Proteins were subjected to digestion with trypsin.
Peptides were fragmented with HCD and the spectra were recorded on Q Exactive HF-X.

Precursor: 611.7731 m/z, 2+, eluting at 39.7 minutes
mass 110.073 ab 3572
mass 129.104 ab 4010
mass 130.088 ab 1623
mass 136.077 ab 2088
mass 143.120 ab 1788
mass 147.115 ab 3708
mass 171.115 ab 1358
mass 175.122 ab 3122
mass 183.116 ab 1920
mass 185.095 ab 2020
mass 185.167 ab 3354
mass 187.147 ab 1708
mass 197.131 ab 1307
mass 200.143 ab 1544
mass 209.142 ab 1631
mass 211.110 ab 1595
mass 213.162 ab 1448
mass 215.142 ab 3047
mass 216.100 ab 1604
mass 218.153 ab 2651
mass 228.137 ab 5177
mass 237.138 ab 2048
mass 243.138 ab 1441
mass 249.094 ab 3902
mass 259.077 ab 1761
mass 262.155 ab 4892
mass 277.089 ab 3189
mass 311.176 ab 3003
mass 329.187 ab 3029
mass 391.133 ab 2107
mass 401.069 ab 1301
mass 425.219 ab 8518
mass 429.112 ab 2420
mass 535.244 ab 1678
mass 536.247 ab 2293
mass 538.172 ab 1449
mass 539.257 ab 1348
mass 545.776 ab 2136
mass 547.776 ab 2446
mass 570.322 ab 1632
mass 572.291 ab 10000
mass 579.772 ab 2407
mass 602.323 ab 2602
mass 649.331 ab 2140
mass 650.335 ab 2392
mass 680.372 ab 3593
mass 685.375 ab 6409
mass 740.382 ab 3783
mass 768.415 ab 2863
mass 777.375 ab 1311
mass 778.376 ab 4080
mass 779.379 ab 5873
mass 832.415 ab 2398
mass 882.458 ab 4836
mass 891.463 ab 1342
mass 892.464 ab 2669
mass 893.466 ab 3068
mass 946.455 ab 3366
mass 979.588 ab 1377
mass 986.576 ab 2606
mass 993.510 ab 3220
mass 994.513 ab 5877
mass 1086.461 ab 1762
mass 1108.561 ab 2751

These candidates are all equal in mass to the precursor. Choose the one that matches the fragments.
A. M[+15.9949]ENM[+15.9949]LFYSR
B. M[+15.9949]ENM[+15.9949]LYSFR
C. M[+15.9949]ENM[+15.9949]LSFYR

Option A.

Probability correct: 99%
Annotation: 175.122 -> y1, 262.155 -> y2, 425.219 -> y3, 572.291 -> y4, 685.375 -> y5, 832.415 -> y6, 946.455 -> y7, 277.089 -> b2, 391.133 -> b3, 538.172 -> b4, 768.415 -> y6-CH4SO, 882.458 -> y7-CH4SO, 259.077 -> b2-H2O, 249.094 -> a2, 579.772 -> prec-CH4SO++, 136.077 -> imm. Y